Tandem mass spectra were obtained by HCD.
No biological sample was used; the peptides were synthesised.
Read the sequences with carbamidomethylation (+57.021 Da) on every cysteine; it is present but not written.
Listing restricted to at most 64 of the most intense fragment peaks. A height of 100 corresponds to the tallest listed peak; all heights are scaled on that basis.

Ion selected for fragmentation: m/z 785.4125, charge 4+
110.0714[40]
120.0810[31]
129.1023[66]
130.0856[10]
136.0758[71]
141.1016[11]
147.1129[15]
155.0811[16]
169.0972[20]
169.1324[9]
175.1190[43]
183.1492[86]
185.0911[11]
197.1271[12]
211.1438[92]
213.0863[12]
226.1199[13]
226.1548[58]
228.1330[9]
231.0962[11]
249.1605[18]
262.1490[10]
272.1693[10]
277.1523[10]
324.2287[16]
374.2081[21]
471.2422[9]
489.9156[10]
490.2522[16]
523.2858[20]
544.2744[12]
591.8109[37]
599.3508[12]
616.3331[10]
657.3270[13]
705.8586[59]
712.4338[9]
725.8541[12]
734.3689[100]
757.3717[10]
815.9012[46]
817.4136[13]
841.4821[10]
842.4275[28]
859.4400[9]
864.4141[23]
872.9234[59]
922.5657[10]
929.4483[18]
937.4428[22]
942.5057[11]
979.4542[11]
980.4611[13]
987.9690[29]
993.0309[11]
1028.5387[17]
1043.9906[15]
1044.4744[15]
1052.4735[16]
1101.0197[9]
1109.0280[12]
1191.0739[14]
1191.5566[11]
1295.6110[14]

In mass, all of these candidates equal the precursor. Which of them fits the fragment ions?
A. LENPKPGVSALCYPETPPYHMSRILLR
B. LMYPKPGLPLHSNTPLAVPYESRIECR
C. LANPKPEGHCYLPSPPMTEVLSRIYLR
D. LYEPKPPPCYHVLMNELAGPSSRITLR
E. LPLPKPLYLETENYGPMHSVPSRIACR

E, i.e. LPLPKPLYLETENYGPMHSVPSRIACR. Totals of matched b and y ions: 2 for A, 1 for B, 1 for C, 3 for D and 16 for E.

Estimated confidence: 99%
Labelled peaks:
ion	m/z
imm H	110.07
imm Y	136.08
int. GP	155.08
int. VP-CO	169.13
y1	175.12
a2	183.15
int. PS	185.09
int. VP	197.13
b2	211.14
int. ET-H2O	213.09
int. PK	226.15
int. ET	231.10
int. LY-CO	249.16
int. LY	277.15
b3	324.23
int. PLY	374.21
y13³⁺	489.92
y13³⁺ M+1	490.25
y9²⁺	523.29
y14³⁺	544.27
y10²⁺	591.81
int. PKPLY	599.35
int. PLYLE	616.33
y11²⁺	657.33
y12²⁺	705.86
y13-NH3²⁺	725.85
y13²⁺	734.37
y14²⁺	815.90
y7-NH3	842.43
y15-NH3²⁺	864.41
y15²⁺	872.92
b8	922.57
y16²⁺	937.44
y17-NH3²⁺	979.45
y17²⁺	987.97
y9-NH3	1028.54
y19²⁺	1109.03